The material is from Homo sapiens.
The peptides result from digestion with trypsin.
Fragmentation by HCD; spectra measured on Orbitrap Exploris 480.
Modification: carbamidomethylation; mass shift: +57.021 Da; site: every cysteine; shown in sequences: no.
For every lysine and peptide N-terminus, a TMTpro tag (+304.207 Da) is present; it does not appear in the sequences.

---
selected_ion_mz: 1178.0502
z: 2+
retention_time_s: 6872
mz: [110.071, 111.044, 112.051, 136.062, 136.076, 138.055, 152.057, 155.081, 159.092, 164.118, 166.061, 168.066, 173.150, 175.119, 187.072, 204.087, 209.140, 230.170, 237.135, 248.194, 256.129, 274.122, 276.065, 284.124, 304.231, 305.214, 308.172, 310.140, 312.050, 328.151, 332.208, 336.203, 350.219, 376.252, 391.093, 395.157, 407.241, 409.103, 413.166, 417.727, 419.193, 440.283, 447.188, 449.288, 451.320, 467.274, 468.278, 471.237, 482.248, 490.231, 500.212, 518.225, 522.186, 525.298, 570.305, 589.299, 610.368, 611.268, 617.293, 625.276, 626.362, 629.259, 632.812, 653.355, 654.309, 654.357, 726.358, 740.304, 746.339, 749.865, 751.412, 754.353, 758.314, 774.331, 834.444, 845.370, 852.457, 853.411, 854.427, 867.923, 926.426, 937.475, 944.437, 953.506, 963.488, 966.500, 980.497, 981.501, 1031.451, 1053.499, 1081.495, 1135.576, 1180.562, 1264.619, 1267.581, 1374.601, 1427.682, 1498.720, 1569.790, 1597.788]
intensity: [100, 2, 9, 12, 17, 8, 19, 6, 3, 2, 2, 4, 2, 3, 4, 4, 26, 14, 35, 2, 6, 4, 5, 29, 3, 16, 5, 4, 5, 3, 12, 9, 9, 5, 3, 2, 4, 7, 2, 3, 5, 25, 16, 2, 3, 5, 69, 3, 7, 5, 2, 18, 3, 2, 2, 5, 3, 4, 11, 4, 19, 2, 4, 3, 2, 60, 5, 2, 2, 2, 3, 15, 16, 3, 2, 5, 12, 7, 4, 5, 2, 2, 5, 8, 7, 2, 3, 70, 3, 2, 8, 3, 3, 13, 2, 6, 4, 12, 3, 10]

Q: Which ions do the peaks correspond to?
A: 409.103: y3, 522.186: y4, 758.314: y6, 1374.601: y12, 468.278: b1, 654.357: b2, 751.412: b3, 852.457: b4, 981.501: b5, 1135.576: b7, 1264.619: b8, 1427.682: b9, 1498.720: b10, 1597.788: b11, 867.923: b12^2+, 391.093: y3-H2O, 740.304: y6-H2O, 834.444: b4-H2O, 963.488: b5-H2O, 440.283: a1, 626.362: a2, 953.506: a5, 1569.790: a11, 155.081: int PG, 187.072: int GE, 209.140: int VH-CO, 237.135: int VH, 274.122: int IC, 276.065: int CD, 284.124: int EPG, 308.172: int AVH, 310.140: int PTE-H2O, 328.151: int PTE, 336.203: int VHV, 350.219: int HVI, 407.241: int AVHV, 413.166: int EPGE, 447.188: int PGEY, 449.288: int VHVI, 471.237: int YAVH, 518.225: int PGEYA, 611.268: int PTEPGE, 617.293: int PGEYAV, 110.071: immonium H, 136.076: immonium Y, 159.092: immonium W, 305.214: intact tag

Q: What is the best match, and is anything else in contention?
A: YWPTEPGEYAVHVICDD
Match confidence: high

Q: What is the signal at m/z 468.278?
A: At m/z 468.278: b1, corresponding to the first residue (Y), charge 1+.

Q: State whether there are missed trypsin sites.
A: No missed cleavages.